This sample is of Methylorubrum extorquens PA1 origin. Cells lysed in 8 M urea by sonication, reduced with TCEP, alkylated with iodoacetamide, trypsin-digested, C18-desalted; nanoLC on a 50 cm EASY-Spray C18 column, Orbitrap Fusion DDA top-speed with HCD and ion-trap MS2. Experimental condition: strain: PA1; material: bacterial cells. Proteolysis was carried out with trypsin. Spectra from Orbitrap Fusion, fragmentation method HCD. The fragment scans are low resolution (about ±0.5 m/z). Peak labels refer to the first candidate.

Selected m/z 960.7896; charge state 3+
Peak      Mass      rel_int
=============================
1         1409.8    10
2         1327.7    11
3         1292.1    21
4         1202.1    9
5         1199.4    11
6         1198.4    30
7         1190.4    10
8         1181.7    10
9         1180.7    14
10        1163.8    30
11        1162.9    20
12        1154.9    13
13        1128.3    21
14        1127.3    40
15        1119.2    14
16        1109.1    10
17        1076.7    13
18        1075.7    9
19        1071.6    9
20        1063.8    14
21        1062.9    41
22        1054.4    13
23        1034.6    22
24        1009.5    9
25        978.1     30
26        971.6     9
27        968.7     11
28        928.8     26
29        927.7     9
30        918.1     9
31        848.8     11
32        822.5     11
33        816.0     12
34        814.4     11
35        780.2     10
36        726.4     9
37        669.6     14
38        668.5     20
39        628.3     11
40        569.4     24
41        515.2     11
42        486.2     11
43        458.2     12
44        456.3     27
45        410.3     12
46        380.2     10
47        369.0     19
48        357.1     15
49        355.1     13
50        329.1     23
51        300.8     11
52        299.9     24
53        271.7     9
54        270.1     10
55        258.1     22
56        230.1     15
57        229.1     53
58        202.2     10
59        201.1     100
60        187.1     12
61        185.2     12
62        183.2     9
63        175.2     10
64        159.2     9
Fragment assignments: a2 = 201.1 | b2 = 229.1 | y21(2+) = 1062.9 | y22(2+) = 1127.3 | y24(2+) = 1198.4 | y4 = 456.3 | y5 = 569.4 | y6 = 668.5 | y23(2+) = 1162.9 | y3 = 369.0 | b4 = 357.1 | y12 = 1180.7 | y3(2+) = 185.2 | b9 = 814.4 | b5 = 486.2 | b7 = 628.3 | y1 = 175.2 | y14 = 1409.8 | y12 iso1 = 1181.7 | y10 = 1009.5
Sequence: DIAGEAAEGLVC(cam)DVANDNGGGQVVLSGHR
Est. probability: 0.99
Next best: nothing close
Explained intensity: 45% | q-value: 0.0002 | Taxon: Methylorubrum extorquens | Residues whose order the peaks leave open: D1-I2, A3-G4, L10-A15, N16-D17, N18-G19, G20-V23, G27-H28